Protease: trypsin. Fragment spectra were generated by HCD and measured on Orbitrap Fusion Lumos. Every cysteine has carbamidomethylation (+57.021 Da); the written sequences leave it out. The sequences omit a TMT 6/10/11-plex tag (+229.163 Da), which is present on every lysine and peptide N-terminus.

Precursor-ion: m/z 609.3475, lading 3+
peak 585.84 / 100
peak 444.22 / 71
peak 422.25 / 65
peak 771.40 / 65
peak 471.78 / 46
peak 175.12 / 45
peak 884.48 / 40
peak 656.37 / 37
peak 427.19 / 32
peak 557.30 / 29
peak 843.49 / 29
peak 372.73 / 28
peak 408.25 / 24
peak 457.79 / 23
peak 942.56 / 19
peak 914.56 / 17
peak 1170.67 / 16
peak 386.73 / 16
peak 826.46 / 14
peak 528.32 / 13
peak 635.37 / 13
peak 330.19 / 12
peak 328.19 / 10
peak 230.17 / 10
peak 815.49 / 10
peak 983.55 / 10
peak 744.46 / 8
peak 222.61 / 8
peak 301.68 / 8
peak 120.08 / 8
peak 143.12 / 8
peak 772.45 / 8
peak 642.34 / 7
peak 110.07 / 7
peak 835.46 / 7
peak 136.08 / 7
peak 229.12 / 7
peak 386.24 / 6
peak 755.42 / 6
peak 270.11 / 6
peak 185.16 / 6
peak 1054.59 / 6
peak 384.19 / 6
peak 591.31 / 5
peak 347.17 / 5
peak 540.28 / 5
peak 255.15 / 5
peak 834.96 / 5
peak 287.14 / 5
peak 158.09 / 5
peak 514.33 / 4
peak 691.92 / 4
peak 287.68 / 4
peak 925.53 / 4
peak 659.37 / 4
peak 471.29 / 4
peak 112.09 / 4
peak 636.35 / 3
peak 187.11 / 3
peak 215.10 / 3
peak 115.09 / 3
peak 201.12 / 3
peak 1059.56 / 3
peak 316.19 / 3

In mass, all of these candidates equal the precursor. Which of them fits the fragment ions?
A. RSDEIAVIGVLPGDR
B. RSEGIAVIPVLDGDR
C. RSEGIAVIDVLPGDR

RSEGIAVIDVLPGDR (C). For the b and y ions, the match counts are 12 for A, 17 for B and 25 for C.

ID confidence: very high, 99%
Peak annotations: y1 (175.12); y3 (347.17); y4 (444.22); y4^2+ (222.61); y5 (557.30); y6 (656.37); y7 (771.40); y8 (884.48); y9 (983.55); y10 (1054.59); b3^2+ (301.68); b4 (659.37); b4^2+ (330.19); b5 (772.45); b5^2+ (386.73); b6 (843.49); b6^2+ (422.25); b7 (942.56); b7^2+ (471.78); b8^2+ (528.32); b9 (1170.67); b9^2+ (585.84); b10^2+ (635.37); b11^2+ (691.92); b14^2+ (826.46); y1-NH3 (158.09); y4-NH3 (427.19); y5-NH3 (540.28); b4-NH3 (642.34); b5-NH3 (755.42); b7-NH3 (925.53); a5 (744.46); a6 (815.49); a7 (914.56); DV-CO internal (187.11); ID-CO internal (201.12); DV internal (215.10); ID internal (229.12); PGD internal (270.11); VID internal (328.19); Imm-R-NH3 (112.09); intact tag (230.17)